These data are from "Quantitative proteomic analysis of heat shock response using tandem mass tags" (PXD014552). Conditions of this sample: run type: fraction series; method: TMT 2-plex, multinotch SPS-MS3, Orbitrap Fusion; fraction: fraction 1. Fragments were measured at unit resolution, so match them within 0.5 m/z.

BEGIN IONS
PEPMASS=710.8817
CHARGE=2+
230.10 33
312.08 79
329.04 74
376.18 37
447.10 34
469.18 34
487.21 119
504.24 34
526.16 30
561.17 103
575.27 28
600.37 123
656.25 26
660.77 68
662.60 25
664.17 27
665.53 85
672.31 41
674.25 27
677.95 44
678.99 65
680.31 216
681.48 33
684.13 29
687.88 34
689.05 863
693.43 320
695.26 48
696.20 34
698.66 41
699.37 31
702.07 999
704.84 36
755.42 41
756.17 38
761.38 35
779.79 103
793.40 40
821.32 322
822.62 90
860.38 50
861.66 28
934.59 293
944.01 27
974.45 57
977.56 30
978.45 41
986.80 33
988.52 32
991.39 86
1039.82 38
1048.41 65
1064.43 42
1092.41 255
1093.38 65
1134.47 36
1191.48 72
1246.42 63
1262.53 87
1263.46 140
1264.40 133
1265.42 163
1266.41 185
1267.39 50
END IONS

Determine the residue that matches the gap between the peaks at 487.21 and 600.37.
With a residue mass of 113.08, leucine or isoleucine (L/I) matches the gap of 113.16.

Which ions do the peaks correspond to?
329.04 = y3 +PGR, 487.21 = y5 +GT, 600.37 = y6 +I, 860.38 = y8 +FI, 1134.47 = y10 +C(+57.02)N, 447.10 = b2 +(+229.16)-GC(+57.02), 561.17 = b3 +N, 821.32 = b5 +FI, 934.59 = b6 +I, 991.39 = b7 +G, 1092.41 = b8 +T, 1246.42 = b10 +PG, 312.08 = y3-NH3, 469.18 = y5-H2O, 695.26 = y7-H2O, 680.31 = a4, 702.07 = parent-H2O^2+, 1093.38 = b8 isotope

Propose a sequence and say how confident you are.
(+229.16)-GC(+57.02)NFIIGTPGR
P(correct): 99%
Could also be: none

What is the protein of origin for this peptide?
ATP-dependent RNA helicase DBP7 (DBP7, P36120), residues 272 to 282.